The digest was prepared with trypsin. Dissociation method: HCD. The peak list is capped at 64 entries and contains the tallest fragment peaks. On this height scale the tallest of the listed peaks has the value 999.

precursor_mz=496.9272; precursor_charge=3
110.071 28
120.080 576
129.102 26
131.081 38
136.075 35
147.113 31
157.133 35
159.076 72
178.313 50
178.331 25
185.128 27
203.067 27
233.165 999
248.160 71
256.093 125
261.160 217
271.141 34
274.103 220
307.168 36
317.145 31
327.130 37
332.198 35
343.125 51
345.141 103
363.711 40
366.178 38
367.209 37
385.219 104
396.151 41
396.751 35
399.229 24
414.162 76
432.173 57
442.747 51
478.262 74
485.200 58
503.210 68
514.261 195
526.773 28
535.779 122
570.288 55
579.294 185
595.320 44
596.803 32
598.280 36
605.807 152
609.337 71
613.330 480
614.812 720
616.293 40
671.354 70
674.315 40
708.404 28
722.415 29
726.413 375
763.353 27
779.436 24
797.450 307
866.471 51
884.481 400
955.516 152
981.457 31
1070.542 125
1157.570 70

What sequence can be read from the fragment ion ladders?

The uncharged mass of the precursor at m/z 496.9272 (3+) is 1487.760 Da.

y ladder, starting at 19.018 for water plus a proton, read from the C-terminus:
y1 147.113: +128.095 = K
y2 248.160: +101.047 = T
y3 385.219: +137.059 = H
y4 514.261: +129.042 = E
y5 613.330: +99.069 = V
y6 726.413: +113.083 = L/I
y7 797.450: +71.037 = A
y8 884.481: +87.031 = S
y9 955.516: +71.035 = A
y10 1070.542: +115.026 = D
y11 1157.570: +87.028 = S
From the final y ion to the whole peptide (MH+): 331.20 = a stretch of undetermined residues

b ions read from the N-terminal end; the starting point is a proton (1.007):
b2 261.160: +260.153 = a gap (could be F + L/I, in either order)
b3 332.198: +71.038 = A

Together the steps give <gap 260.153>ASDASALVEHTK, with each open stretch written as its mass. Each L may be isoleucine.

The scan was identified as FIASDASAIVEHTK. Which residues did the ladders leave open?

FI weighs 260.152, for the gap of 260.153.
The peptide's calculated mass is 1487.762 Da.

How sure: very high
Fragment matches: 110.071 [Imm-H], 120.080 [Imm-F], 129.102 [y1-H2O], 131.081 [internal AS-CO], 147.113 [y1], 157.133 [internal IA-CO], 159.076 [internal AS], 185.128 [internal IA], 203.067 [internal SD], 233.165 [a2], 248.160 [y2], 256.093 [internal ASD-H2O], 261.160 [b2], 274.103 [internal ASD], 307.168 [y5^2+], 332.198 [b3], 345.141 [internal ASDA], 363.711 [y6^2+], 366.178 [internal VEH], 367.209 [y3-H2O], 385.219 [y3], 399.229 [y7^2+], 442.747 [y8^2+], 478.262 [y9^2+], 514.261 [y4], 526.773 [y10-H2O^2+], 535.779 [y10^2+], 570.288 [y11-H2O^2+], 579.294 [y11^2+], 595.320 [y5-H2O], 605.807 [y12-H2O^2+], 613.330 [y5], 614.812 [y12^2+], 671.354 [y13^2+], 674.315 [b7-H2O], 708.404 [y6-H2O], 726.413 [y6], 779.436 [y7-H2O], 797.450 [y7], 866.471 [y8-H2O], 884.481 [y8], 955.516 [y9], 1070.542 [y10], 1157.570 [y11]